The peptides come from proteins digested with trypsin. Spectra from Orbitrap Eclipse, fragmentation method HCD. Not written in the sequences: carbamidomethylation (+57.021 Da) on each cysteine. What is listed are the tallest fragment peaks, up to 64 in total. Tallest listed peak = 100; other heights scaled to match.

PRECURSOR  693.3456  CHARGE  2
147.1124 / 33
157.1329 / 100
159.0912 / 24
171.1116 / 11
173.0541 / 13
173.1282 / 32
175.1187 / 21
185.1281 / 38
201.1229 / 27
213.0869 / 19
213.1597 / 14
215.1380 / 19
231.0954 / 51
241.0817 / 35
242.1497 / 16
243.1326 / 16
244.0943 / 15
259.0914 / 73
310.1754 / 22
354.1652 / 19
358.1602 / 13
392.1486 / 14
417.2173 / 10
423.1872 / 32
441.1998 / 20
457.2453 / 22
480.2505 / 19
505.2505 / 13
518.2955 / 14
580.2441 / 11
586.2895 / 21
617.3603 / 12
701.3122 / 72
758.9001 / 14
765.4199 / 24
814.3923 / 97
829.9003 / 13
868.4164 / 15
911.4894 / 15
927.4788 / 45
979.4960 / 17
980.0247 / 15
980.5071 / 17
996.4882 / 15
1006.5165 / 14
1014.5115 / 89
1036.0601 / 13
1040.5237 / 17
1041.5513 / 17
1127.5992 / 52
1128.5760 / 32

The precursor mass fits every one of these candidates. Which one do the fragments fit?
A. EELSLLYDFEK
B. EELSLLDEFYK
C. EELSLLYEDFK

B, EELSLLDEFYK. How many b and y ions match? 7 for A, 10 for B and 7 for C.

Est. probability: 0.99
What each peak is:
- 814.3923: y(6)+
- 1014.5115: y(8)+
- 259.0914: b(2)+
- 701.3122: y(5)+
- 1127.5992: y(9)+
- 231.0954: a(2)+
- 927.4788: y(7)+
- 241.0817: b(2)-H2O+
- 147.1124: y(1)+
- 173.1282: int(LS-CO)
- 201.1229: int(LS)
- 310.1754: y(2)+
- 457.2453: y(3)+
- 586.2895: y(4)+
- 441.1998: b(4)-H2O+
- 354.1652: b(3)-H2O+
- 215.1380: int(EL-CO)
- 243.1326: int(EL)
- 358.1602: int(LDE)